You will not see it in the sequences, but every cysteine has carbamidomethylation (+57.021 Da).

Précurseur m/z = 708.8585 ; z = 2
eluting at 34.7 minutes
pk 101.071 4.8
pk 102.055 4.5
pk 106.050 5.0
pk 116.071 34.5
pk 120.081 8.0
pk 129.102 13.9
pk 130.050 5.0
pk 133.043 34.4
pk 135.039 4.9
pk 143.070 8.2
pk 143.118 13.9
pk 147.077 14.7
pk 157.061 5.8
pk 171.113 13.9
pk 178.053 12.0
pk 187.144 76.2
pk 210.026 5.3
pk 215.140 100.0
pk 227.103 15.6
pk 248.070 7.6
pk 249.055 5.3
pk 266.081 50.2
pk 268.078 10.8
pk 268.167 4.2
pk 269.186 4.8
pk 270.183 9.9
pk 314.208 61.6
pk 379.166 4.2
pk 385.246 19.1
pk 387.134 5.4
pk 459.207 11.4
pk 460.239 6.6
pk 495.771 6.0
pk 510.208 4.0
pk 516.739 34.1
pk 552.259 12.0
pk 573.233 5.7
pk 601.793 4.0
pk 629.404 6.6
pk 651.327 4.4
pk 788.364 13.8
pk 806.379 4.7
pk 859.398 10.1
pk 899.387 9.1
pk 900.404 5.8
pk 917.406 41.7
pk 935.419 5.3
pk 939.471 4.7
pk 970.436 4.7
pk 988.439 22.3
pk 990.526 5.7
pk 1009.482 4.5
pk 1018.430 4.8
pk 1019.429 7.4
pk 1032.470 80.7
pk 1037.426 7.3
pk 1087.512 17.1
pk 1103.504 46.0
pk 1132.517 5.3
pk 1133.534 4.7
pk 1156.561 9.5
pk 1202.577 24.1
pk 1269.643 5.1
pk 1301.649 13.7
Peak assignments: 102.06 -> Imm-E | 116.07 -> y1+ | 133.04 -> Imm-C(cam) | 143.12 -> internal-VA-CO | 171.11 -> internal-VA | 187.14 -> a2+ | 215.14 -> b2+ | 227.10 -> y2-H2O+ | 248.07 -> internal-CS | 268.17 -> internal-VAP | 314.21 -> b3+ | 385.25 -> b4+ | 387.13 -> internal-PEC | 459.21 -> y8-H2O++ | 460.24 -> y4+ | 516.74 -> y9++ | 552.26 -> y10++ | 573.23 -> internal-PECSV | 601.79 -> y11++ | 651.33 -> b12++ | 788.36 -> y7-H2O+ | 806.38 -> y7+ | 917.41 -> y8-H2O+ | 935.42 -> y8+ | 939.47 -> b9-H2O+ | 1032.47 -> y9+ | 1103.50 -> y10+ | 1202.58 -> y11+ | 1301.65 -> b12+
Best match: TLVAPECSVSKEP
Conf.: 99%
Chemical formula: C60H101N15O22S
Monoisotopic mass: 1415.6966 Da
Precursor mass error: +4.1 ppm
Explained intensity: 69%
Backbone bonds with an ion: 7 of 12
Protein match: Mucin-6 (MUC6, Q6W4X9)
Species: Homo sapiens
Precursor neutral mass: 1415.702 Da

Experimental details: Species: Homo sapiens. Recorded for this sample: genotype: wild type. Note that the peptides were measured with no protease digestion. Measured on Orbitrap Exploris 480.